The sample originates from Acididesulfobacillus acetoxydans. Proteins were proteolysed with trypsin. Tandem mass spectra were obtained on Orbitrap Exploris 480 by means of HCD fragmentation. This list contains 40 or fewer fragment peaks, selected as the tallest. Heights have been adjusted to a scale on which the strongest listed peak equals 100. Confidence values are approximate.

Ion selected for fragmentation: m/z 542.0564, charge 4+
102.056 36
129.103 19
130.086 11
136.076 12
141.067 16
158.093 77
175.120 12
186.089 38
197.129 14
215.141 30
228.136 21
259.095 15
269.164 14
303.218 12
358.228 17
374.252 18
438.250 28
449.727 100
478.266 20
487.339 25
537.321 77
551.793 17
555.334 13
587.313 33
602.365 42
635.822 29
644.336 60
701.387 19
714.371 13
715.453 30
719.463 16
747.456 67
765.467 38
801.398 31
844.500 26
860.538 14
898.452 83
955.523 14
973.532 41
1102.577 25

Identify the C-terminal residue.
Residue: arginine (R).

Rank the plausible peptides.
EIGRVPLLNAEEEIDLAKR (confident, 99%)

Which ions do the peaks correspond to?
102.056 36 a1
129.103 19 ?
130.086 11 ?
136.076 12 ?
141.067 16 ?
158.093 77 y1-NH3
175.120 12 y1
186.089 38 NA internal
197.129 14 VP internal
215.141 30 a2
228.136 21 LN internal
259.095 15 EE internal
269.164 14 b5-H2O++
303.218 12 y2
358.228 17 y6++
374.252 18 y3
438.250 28 b4-H2O
449.727 100 ?
478.266 20 y8-H2O++
487.339 25 y4
537.321 77 b5-H2O
551.793 17 y9++
555.334 13 b5
587.313 33 y10++
602.365 42 y5
635.822 29 y11-NH3++
644.336 60 y11++
701.387 19 ?
714.371 13 ?
715.453 30 y6
719.463 16 ?
747.456 67 b7-H2O
765.467 38 b7
801.398 31 ?
844.500 26 y7
860.538 14 b8-H2O
898.452 83 ?
955.523 14 y8-H2O
973.532 41 y8
1102.577 25 y9

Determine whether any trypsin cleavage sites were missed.
2; cleavage was missed after R4 and K18.